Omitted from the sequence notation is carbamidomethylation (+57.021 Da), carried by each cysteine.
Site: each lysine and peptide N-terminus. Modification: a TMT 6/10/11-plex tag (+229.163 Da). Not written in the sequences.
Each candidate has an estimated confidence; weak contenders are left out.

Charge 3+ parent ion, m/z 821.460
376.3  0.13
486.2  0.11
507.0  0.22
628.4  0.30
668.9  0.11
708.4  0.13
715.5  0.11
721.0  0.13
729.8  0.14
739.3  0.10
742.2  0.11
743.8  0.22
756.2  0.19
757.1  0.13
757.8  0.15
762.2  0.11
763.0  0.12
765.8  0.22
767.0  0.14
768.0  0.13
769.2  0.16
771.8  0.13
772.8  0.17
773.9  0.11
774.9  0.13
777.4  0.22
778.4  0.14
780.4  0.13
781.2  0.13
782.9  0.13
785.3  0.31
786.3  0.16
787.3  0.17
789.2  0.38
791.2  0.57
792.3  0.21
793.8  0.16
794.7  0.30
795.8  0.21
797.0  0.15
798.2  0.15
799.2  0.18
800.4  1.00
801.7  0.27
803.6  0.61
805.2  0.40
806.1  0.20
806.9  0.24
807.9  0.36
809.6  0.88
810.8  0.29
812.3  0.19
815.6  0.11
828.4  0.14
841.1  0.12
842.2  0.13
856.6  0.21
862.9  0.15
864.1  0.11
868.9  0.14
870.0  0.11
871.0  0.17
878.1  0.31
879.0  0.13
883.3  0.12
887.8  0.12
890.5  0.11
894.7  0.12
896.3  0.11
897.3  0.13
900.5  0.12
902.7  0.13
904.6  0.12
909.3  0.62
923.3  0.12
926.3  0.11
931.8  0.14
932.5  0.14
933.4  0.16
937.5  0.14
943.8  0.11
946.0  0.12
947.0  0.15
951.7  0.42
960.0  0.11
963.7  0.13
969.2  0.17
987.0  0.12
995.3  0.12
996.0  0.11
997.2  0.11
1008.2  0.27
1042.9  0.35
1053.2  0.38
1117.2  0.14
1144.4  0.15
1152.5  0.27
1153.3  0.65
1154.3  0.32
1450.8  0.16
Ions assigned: [(486.2, "b2"), (507.0, "b7++"), (708.4, "y5"), (785.3, "b13++"), (815.6, "prec-H2O+++"), (828.4, "b14++ or a6"), (856.6, "b6"), (878.1, "b15++"), (894.7, "y7"), (932.5, "y17++"), (951.7, "b16++"), (1008.2, "b17++"), (1053.2, "y19++"), (1450.8, "y13")]
Ranking:
#1 QQLGTVRPGLGMTSVFICLR (99%)
Mods: only the fixed ones | Elemental formula: C105[13C]4H185N30[15N]O29S2 | Monoisotopic mass: 2461.3500 Da | Share of listed intensity explained: 15% | Bond coverage: 9 of 19 | Protein: All-trans-retinol 13,14-reductase (RETSAT, Q6NUM9) | Species: Homo sapiens | Observed mass: 2461.358 Da | Order not shown by the fragments: G4-V6, P8-T13, S14-V15, C18-R20

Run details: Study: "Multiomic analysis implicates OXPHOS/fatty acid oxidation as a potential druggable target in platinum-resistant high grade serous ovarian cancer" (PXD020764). Sample species: Homo sapiens. Paired high grade serous ovarian cancer cell lines taken from three patients before and after acquiring platinum resistance were treated with carboplatin (8 and 24 hours) or vehicle, in biological triplicate, and profiled by multiomics to find pathways linked to resistance. These runs are the acetylome of the cell lines, multiplexed as six TMT-10plex groups, each with a pooled bridge channel. The sample: material: cells; health: high grade serous ovarian cancer; extract: acetyl-lysine peptide enrichment (acetylome); multiplexed conditions: cell line pairs (platinum-sensitive and resistant), carboplatin 8 h, 24 h or vehicle, plus bridge channel. Protease for the digest: trypsin. The measurements used Orbitrap Fusion as the mass spectrometer and CID for fragmentation. Fragment m/z values are accurate only to about 0.5.